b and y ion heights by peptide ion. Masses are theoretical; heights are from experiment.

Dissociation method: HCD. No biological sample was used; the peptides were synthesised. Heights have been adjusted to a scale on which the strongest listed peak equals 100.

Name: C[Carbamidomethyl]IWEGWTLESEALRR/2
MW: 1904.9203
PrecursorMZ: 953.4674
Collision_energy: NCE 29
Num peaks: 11
175.12 41 y1
274.12 29 b2
460.20 23 b3
515.34 9 y4
589.24 15 b4
646.27 5 b5
659.35 100 y11++
731.42 28 y6
816.91 33 y13++
1074.59 7 y9
1731.82 15 b14

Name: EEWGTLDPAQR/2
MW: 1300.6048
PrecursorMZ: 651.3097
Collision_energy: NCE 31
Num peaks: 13
175.12 5 y1
259.09 11 b2
303.18 2 y2
374.21 2 y3
445.17 2 b3
471.27 100 y4
502.19 3 b4
522.27 2 y9++
586.29 23 y5
699.38 19 y6
800.43 17 y7
857.45 40 y8
1043.53 15 y9

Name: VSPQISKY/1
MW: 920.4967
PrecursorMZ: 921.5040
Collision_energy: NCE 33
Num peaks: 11
187.11 2 b2
284.16 2 b3
310.18 12 y2
397.21 16 y3
412.22 31 b4
510.29 18 y4
525.30 18 b5
612.34 7 b6
735.40 100 y6
740.43 2 b7
822.44 9 y7

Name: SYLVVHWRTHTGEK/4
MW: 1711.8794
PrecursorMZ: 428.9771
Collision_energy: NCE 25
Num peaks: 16
147.11 6 y1
251.10 14 b2
364.19 2 b3
384.53 7 y9+++
414.72 1 y7++
417.55 15 y10+++
434.22 2 y4
450.57 23 y11+++
488.27 100 y12+++
507.76 13 y8++
542.62 10 y13+++
576.29 27 y9++
625.82 59 y10++
675.36 25 y11++
731.90 3 y12++
1014.51 1 y8

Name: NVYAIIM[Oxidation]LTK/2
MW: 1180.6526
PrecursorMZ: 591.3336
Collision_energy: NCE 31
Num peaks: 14
147.11 5 y1
214.12 58 b2
248.16 6 y2
361.24 8 y3
367.73 2 y6++
377.18 22 b3
448.22 9 b4
484.78 4 y8++
508.28 17 y4
561.30 2 b5
621.36 32 y5
734.45 29 y6
805.49 48 y7
968.55 100 y8

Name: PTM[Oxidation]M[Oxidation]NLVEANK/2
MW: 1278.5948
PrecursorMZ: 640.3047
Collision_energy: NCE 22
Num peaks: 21
147.11 28 y1
199.11 28 b2
261.16 38 y2
332.19 68 y3
346.14 21 b3
461.24 72 y4
493.18 9 b4
541.25 84 y9++
560.30 38 y5
591.78 100 y10++
607.22 7 b5
673.39 6 y6
720.31 30 b6
787.43 15 y7
819.37 57 b7
934.47 38 y8
948.42 55 b8
1019.45 34 b9
1081.50 45 y9
1133.50 29 b10
1182.55 18 y10

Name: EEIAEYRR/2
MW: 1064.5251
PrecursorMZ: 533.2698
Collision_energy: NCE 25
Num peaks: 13
175.12 37 y1
259.09 32 b2
312.17 2 y4++
347.69 12 y5++
372.18 11 b3
404.23 100 y6++
468.75 49 y7++
494.28 33 y3
572.26 9 b5
623.33 7 y4
694.36 14 y5
807.45 3 y6
891.42 25 b7